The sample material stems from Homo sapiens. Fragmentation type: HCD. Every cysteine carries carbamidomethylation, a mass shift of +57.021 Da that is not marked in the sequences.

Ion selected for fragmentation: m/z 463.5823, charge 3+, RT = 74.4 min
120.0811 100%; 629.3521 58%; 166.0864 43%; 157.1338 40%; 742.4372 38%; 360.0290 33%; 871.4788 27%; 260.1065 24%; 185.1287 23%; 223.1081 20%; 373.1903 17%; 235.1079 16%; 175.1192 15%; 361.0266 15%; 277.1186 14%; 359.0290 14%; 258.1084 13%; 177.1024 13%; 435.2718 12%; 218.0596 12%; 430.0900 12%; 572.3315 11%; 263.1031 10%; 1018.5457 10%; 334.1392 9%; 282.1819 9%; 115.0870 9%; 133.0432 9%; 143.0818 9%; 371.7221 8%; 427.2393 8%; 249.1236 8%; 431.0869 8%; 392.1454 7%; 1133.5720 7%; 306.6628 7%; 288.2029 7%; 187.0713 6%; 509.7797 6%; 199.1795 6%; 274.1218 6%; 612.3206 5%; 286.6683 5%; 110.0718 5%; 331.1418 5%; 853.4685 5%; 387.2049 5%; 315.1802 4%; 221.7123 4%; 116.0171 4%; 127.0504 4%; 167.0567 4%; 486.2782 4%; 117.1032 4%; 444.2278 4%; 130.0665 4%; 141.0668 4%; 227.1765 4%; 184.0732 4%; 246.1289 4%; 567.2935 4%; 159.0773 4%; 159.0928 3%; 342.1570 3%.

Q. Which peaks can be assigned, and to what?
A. 175.1192 (y1 +R), 288.2029 (y2 +L), 435.2718 (y3 +F), 572.3315 (y4 +H), 286.6683 (y4^2), 629.3521 (y5 +G), 315.1802 (y5^2), 742.4372 (y6 +I), 371.7221 (y6^2), 871.4788 (y7 +E), 1018.5457 (y8 +F), 509.7797 (y8^2), 1133.5720 (y9 +D), 567.2935 (y9^2), 185.1287 (b2 +LA), 612.3206 (y5-17), 306.6628 (y5-17^2), 853.4685 (y7-18), 427.2393 (y7-18^2), 157.1338 (a2), 115.0870 (internal-AA-28), 143.0818 (internal-AA), 159.0773 (internal-AD-28), 187.0713 (internal-AD), 235.1079 (internal-DF-28), 249.1236 (internal-FE-28), 258.1084 (internal-AAD), 263.1031 (internal-DF), 277.1186 (internal-FE), 334.1392 (internal-ADF), 342.1570 (internal-GHF), 392.1454 (internal-DFE), 110.0718 (imm(H)), 120.0811 (imm(F))

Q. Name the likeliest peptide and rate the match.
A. LAADFEIGHFLR
Match confidence: 0.99